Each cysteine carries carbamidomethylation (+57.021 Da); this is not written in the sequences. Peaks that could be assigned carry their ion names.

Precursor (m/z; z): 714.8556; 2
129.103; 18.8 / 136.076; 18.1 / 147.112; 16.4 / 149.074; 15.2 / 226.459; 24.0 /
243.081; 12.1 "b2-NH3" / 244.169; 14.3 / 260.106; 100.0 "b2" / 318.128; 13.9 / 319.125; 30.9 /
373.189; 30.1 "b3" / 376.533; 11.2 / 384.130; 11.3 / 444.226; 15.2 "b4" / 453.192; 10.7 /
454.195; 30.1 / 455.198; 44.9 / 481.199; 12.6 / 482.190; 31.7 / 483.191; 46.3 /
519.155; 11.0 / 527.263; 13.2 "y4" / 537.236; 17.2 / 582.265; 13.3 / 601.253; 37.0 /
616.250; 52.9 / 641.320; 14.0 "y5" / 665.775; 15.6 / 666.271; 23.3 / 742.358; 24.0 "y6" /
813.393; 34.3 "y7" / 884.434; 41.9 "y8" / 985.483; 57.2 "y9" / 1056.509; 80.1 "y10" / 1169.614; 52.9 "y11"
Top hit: MQIATAATNHNTR
Conf.: 0.99
Modifications: none
Error: +1.9 ppm
Intensity explained: 48%
Bond coverage: 8 of 12
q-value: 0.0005

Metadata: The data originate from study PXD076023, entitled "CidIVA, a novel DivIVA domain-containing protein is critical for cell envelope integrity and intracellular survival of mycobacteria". Digested with trypsin. Data were collected with HCD fragmentation on orbitrap.